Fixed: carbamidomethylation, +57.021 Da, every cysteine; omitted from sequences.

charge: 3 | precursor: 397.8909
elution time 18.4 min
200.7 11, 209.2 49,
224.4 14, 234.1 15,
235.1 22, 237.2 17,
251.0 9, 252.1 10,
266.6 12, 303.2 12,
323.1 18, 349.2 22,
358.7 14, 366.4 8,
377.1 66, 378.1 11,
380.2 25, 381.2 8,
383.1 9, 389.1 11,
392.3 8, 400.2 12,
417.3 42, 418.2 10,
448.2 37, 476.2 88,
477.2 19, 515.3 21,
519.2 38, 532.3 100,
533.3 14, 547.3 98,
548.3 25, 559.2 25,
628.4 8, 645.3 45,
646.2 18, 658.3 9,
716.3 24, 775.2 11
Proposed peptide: RGYVALDNKR (confident)
Modified residues: none
Molecular formula: C51H86N18O15
Mass error: -0.9 ppm
Matched intensity: 74%
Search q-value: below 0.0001
Organism: Bacillus subtilis
Stretches of unproven order: R1-Y3, K9-R10
Peak assignments: [(532.3, "y4"), (547.3, "b5"), (476.2, "b4"), (377.1, "b3"), (209.2, "y3++"), (645.3, "y5"), (417.3, "y3"), (448.2, "a4"), (548.3, "b5 13C"), (716.3, "y6"), (349.2, "a3"), (515.3, "y4-NH3"), (477.2, "b4 13C"), (646.2, "y5 13C"), (323.1, "y5++"), (533.3, "y4 13C"), (358.7, "y6++"), (266.6, "y4++ or y7-H2O+++"), (400.2, "y3-NH3"), (303.2, "y2"), (378.1, "b3 13C"), (418.2, "y3 13C")]

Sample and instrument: This one is from Bacillus subtilis subsp. subtilis NCIB 3610 = ATCC 6051 = DSM 10. The sample: strain: NCIB 3610; material: pellicle biofilm cells; time: 32 h. Protease: trypsin. The peptide ions were fragmented by HCD. MS2 resolution: low (0.5 m/z tolerance).